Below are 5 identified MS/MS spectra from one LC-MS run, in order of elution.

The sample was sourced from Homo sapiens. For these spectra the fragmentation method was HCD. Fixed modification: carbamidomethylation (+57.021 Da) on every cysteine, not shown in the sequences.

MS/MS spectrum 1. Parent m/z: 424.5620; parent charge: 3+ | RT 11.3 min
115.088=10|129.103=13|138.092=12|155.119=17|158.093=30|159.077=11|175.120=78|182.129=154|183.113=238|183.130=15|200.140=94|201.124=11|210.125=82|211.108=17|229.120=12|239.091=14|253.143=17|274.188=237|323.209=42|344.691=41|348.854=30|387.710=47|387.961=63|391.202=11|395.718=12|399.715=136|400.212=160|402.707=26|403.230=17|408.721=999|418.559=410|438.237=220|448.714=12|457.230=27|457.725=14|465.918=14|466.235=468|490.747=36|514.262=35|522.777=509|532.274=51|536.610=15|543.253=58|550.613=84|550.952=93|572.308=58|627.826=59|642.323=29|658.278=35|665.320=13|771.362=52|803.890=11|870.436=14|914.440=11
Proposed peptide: QVLDQREEVR, secure
Mass error: +0.9 ppm; Stretches of unproven order: none
Matched peaks: 158.09 [y1-17], 175.12 [y1], 200.14 [a2], 201.12 [int LD-28], 210.13 [b2-18], 211.11 [b2-17], 229.12 [int LD], 274.19 [y2], 323.21 [b3-18], 344.69 [y5(2+)], 348.85 [y8(3+)], 399.72 [y6-18(2+)], 400.21 [y6-17(2+)], 403.23 [y3], 408.72 [y6(2+)], 418.56 [p-18(3+)], 438.24 [b4-18], 457.23 [y7-18(2+)], 457.73 [y7-17(2+)], 466.24 [y7(2+)], 490.75 [b8-18(2+)], 514.26 [y4-18], 522.78 [y8(2+)], 532.27 [y4], 543.25 [int QREE], 572.31 [y9(2+)], 914.44 [y7-17]

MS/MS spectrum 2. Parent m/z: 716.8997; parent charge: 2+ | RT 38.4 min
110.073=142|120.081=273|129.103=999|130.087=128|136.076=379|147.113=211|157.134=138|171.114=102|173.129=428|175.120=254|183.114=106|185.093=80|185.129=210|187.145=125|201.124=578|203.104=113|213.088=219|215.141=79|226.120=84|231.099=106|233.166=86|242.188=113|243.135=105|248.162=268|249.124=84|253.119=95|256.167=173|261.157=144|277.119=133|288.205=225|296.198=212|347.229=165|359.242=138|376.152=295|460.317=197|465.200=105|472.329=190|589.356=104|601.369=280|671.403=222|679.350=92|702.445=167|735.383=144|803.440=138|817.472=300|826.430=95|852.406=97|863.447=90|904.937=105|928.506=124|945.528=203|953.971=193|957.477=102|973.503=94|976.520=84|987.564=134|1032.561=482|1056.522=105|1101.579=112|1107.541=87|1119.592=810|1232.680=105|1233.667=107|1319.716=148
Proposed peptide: LSLSSQDLELVTK, secure
Mass error: +1.9 ppm; Stretches of unproven order: none
Matched peaks: 129.10 [y1-18], 130.09 [y1-17], 147.11 [y1], 173.13 [a2], 183.11 [b2-18], 201.12 [b2], 215.14 [int LE-28], 243.14 [int LE], 248.16 [y2], 296.20 [b3-18], 347.23 [y3], 460.32 [y4], 589.36 [y5], 702.45 [y6], 817.47 [y7], 826.43 [b8-18], 928.51 [y8-17], 945.53 [y8], 973.50 [b9], 1032.56 [y9], 1101.58 [y10-18], 1119.59 [y10], 1232.68 [y11], 1319.72 [y12]

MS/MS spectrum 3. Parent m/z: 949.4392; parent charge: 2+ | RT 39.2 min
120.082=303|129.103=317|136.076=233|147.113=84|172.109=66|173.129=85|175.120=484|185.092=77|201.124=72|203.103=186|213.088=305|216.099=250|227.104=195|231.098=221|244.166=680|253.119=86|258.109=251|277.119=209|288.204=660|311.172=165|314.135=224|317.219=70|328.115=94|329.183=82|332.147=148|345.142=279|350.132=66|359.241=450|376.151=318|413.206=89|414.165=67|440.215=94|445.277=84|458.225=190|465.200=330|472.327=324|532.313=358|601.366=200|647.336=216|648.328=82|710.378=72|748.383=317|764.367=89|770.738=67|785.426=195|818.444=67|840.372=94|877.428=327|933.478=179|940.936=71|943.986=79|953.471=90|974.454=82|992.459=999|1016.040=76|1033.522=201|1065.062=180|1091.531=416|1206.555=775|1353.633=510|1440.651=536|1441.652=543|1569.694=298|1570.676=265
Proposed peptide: ISQESFDVDETDSGAGLK, secure
Mass error: +2.6 ppm; Stretches of unproven order: I1-S2, G14-A15, G16-L17
Matched peaks: 120.08 [immonium F], 129.10 [y1-18], 147.11 [y1], 173.13 [a2], 201.12 [b2], 203.10 [int ET-28], 213.09 [int ET-18], 216.10 [int SQ], 231.10 [int ET], 258.11 [int QE], 311.17 [b3-18], 317.22 [y3], 329.18 [b3], 345.14 [int SQE], 440.22 [b4-18], 445.28 [y5], 458.23 [b4], 532.31 [y6], 647.34 [y7], 748.38 [y8], 840.37 [y16-18(2+)], 877.43 [y9], 940.94 [p-17(2+)], 974.45 [y10-18], 992.46 [y10], 1091.53 [y11], 1206.56 [y12], 1353.63 [y13], 1440.65 [y14], 1441.65 [y14+i], 1569.69 [y15]

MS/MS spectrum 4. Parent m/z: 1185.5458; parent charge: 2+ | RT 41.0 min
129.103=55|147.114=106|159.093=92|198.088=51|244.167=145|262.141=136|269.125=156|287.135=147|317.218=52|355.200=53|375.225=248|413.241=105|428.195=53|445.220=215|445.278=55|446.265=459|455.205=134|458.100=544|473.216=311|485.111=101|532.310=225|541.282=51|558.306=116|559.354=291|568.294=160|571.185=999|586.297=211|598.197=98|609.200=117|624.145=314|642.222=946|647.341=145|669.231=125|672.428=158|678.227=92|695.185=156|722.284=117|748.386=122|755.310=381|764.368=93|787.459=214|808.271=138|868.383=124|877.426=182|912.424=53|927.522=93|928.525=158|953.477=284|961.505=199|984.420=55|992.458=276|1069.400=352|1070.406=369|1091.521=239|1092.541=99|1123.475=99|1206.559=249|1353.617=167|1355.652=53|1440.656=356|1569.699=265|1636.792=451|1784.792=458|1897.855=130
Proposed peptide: GGTAWISQESFDVDETDSGAGLK, secure
Mass error: +4.7 ppm; Stretches of unproven order: G1-A4, S7-Q8, G19-A20, G21-L22
Matched peaks: 129.10 [y1-18], 147.11 [y1], 159.09 [immonium W], 198.09 [b3-18], 269.13 [b4-18], 287.14 [b4], 317.22 [y3], 445.22 [a5], 445.28 [y5], 455.21 [b5-18], 473.22 [b5], 532.31 [y6], 558.31 [a6], 568.29 [b6-18], 586.30 [b6], 647.34 [y7], 748.39 [y8], 877.43 [y9], 912.42 [b9-18], 992.46 [y10], 1091.52 [y11], 1206.56 [y12], 1353.62 [y13], 1440.66 [y14], 1569.70 [y15], 1784.79 [y17], 1897.86 [y18]

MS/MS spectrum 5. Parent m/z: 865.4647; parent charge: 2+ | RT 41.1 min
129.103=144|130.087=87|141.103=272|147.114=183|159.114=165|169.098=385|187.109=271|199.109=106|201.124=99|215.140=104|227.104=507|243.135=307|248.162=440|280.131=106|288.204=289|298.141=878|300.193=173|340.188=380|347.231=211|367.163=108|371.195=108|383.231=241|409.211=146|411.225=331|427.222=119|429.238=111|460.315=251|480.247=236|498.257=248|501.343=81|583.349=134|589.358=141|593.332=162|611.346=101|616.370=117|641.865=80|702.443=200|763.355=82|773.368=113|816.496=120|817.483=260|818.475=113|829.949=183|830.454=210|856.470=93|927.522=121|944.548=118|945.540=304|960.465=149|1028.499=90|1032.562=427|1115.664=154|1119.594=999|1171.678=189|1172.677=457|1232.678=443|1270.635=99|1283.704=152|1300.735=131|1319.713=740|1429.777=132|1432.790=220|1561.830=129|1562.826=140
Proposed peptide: APELSLSSQDLELVTK, secure
Mass error: +0.2 ppm; Stretches of unproven order: S8-D10
Matched peaks: 129.10 [y1-18], 130.09 [y1-17], 141.10 [a2], 147.11 [y1], 169.10 [b2], 199.11 [int PE-28], 201.12 [int LS], 215.14 [int EL-28], 227.10 [int PE], 243.14 [int EL], 248.16 [y2], 280.13 [b3-18], 298.14 [b3], 340.19 [int PEL], 347.23 [y3], 383.23 [a4], 411.23 [b4], 427.22 [int PELS], 460.32 [y4], 480.25 [b5-18], 498.26 [b5], 583.35 [a6], 589.36 [y5], 593.33 [b6-18], 611.35 [b6], 702.44 [y6], 829.95 [y15(2+)], 830.45 [y15(2+)+i], 856.47 [p-18(2+)], 927.52 [y8-18], 1028.50 [b10], 1032.56 [y9], 1119.59 [y10], 1232.68 [y11], 1319.71 [y12], 1432.79 [y13], 1561.83 [y14], 1562.83 [y14+i]